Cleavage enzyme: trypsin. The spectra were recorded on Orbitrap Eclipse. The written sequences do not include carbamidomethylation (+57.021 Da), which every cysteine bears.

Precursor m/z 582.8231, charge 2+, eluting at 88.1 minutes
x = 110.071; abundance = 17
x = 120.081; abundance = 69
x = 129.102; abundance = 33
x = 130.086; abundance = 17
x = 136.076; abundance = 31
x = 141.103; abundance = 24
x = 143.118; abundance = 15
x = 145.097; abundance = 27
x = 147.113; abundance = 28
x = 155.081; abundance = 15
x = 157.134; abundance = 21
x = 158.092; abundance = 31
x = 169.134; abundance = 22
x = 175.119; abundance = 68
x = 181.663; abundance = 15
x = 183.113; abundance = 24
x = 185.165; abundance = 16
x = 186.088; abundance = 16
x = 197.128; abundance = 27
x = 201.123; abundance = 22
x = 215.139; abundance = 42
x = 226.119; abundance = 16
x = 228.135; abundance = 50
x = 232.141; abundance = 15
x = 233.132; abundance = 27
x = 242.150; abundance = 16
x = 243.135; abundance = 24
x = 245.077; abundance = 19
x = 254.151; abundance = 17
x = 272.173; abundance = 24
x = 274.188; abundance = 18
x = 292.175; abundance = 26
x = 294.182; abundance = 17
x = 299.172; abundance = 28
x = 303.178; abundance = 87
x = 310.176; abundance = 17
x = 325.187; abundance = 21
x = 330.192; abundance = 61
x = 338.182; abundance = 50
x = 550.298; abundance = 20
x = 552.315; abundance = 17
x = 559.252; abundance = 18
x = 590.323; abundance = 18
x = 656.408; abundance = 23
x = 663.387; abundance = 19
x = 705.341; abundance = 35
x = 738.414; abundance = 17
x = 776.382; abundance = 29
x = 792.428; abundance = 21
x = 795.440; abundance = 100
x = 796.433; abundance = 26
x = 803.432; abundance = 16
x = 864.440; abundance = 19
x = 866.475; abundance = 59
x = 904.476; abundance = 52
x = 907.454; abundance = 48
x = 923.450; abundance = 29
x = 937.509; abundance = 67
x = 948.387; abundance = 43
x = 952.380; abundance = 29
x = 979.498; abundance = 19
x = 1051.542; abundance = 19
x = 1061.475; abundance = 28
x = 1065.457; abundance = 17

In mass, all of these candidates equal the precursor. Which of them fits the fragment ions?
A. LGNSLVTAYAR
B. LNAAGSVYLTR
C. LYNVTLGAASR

B
Totals of matched b and y ions: 2 for A, 8 for B and 2 for C.

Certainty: 99%
Assignments: Imm-Y (136.076), y1-NH3 (158.092), y1 (175.119), b2 (228.135), b3 (299.172), y4 (552.315), y6 (738.414), y7 (795.440), y8 (866.475), y9 (937.509)